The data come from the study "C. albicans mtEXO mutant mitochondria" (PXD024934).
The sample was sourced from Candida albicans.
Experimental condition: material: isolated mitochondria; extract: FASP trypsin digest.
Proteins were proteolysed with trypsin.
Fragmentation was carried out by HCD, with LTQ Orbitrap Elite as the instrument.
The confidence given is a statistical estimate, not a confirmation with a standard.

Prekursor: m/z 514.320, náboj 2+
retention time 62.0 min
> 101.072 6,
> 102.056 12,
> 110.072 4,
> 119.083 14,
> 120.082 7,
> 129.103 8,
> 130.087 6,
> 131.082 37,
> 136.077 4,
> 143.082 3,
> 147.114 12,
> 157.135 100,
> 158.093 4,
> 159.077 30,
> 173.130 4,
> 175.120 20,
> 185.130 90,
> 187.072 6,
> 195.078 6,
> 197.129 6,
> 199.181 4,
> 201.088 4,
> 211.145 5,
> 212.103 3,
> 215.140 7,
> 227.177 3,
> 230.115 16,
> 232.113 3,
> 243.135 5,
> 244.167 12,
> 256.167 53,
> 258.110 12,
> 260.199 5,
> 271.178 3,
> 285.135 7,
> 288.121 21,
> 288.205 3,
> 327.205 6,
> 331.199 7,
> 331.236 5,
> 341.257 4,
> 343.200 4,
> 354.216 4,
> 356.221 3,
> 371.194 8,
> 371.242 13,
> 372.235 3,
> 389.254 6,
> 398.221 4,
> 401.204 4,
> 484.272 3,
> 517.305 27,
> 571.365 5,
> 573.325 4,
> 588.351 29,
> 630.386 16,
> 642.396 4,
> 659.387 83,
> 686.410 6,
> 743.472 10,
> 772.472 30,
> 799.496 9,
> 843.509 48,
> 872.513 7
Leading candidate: ALAIAAQTLR [99%]
PTMs: none; Chemical formula: C45H82N14O13; Calculated mass: 1026.6186 Da; Share of listed intensity explained: 57%; Cleavages seen: 7 of 9; Precursor neutral mass: 1026.625 Da; Residues whose order the peaks leave open: A1-L2, A6-Q7
Explained peaks:
| m/z | ion |
|---|---|
| 101.07 | imm. Q |
| 143.08 | internal AA |
| 157.14 | a2+ |
| 158.09 | y1-NH3+ |
| 175.12 | y1+ |
| 185.13 | b2+ |
| 197.13 | internal TL-H2O |
| 215.14 | internal TL |
| 256.17 | b3+ |
| 271.18 | y2-NH3+ |
| 288.21 | y2+ |
| 327.21 | internal AIAA |
| 371.24 | y3-H2O+ |
| 389.25 | y3+ |
| 588.35 | y5+ |
| 659.39 | y6+ |
| 772.47 | y7+ |
| 843.51 | y8+ |
Likely interfering peptide: TQLIEISPK, charge 2, m/z 514.81; its peaks: y1+ 147.11, b2+ 230.12, y2+ 244.17, y3+ 331.20, b3+ 343.20, y5+ 573.33, y6+ 686.41, y7+ 799.50